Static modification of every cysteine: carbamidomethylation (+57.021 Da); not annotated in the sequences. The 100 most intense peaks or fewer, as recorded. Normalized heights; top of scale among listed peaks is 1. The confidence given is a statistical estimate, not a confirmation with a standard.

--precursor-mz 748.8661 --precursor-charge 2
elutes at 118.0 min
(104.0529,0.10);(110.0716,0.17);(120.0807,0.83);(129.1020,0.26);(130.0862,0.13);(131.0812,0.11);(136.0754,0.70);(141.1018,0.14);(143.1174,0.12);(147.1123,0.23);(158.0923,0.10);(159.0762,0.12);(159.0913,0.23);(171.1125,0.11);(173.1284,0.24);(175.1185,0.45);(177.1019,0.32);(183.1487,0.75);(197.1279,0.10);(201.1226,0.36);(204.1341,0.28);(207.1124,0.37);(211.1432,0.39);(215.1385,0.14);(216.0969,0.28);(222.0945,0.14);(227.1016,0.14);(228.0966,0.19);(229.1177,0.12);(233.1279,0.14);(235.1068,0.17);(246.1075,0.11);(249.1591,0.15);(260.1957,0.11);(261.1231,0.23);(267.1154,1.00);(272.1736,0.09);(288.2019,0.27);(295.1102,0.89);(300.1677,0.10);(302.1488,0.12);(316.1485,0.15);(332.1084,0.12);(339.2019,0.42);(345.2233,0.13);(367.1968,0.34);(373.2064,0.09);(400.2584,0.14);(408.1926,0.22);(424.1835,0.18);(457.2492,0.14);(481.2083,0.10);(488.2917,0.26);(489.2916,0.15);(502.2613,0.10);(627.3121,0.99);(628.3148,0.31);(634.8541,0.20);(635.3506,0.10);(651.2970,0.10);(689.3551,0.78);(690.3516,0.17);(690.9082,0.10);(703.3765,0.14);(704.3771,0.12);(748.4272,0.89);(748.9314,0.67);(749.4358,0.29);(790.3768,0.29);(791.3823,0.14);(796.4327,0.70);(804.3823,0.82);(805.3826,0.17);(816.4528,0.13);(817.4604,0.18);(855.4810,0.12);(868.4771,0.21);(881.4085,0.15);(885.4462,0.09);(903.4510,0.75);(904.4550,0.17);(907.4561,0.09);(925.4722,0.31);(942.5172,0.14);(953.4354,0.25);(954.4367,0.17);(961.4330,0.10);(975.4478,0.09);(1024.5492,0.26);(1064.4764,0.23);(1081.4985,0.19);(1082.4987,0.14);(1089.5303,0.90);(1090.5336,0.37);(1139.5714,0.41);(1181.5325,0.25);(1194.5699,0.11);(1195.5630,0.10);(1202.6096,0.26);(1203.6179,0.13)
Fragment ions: y1+ +R 175.1185, y2+ +L 288.2019, y3+ +G 345.2233, y7+ 689.3551, y8+ +D 804.3823, y9+ +V 903.4510, y10+ +W 1089.5303, y11+ +I 1202.6096, b2+ +MY 295.1102, b3+ +I 408.1926, y1-NH3+ 158.0923, y9-H2O+ 885.4462, a2+ 267.1154, int GTG 216.0969, immonium M 104.0529, immonium Y 136.0754, immonium W 159.0913, y8+ iso1 805.3826, y9+ iso1 904.4550, y10+ iso1 1090.5336, y11+ iso1 1203.6179
Plausible peptides:
1. MYIWVDGTGEGLR: 99%
Modified residues: none
Chemical formula: C67H101N17O20S
Monoisotopic mass: 1495.7129 Da
Share of listed intensity explained: 33%
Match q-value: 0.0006
Protein: Glutamine synthetase (Glul, P15105)
Measured neutral mass: 1495.718 Da
Order not shown by the fragments: M1-Y2, G7-E10

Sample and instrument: The biological material was derived from Mus musculus. The sample: genotype: wild type. Cleavage enzyme: trypsin. The spectra come from Q Exactive Plus, and fragmentation was by HCD.